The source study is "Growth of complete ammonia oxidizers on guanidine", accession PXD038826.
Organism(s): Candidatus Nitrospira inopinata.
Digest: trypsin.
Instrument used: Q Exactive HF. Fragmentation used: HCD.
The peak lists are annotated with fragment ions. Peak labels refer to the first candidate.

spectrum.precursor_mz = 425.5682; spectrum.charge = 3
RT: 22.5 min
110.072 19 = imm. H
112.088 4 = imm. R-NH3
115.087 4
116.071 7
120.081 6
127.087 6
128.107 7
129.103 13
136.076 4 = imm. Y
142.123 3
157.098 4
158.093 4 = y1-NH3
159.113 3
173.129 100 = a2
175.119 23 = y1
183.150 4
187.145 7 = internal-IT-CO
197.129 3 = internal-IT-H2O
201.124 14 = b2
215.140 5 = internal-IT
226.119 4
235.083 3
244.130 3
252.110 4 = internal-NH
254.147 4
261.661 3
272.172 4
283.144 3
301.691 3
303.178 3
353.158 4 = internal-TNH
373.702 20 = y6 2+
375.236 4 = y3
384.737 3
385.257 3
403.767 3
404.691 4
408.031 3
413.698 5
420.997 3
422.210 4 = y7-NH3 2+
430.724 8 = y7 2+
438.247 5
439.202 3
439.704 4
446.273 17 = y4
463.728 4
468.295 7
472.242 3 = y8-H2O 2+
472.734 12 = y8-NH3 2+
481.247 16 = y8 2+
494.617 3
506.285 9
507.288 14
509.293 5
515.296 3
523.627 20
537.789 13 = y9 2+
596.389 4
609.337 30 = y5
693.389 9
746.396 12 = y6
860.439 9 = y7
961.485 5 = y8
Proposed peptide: SIITNHYASLR - near certain, 99%
Modified residues: none
Theoretical neutral mass: 1273.6779 Da
Precursor error: +3.8 ppm
Intensity explained: 63%
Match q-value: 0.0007
Source protein: Putative Peptidase, M28 family (NITINOP_3263, A0A0S4L0E9)
Species: Candidatus Nitrospira
Neutral mass: 1273.683 Da
Order not shown by the fragments: S1-I2, S9-L10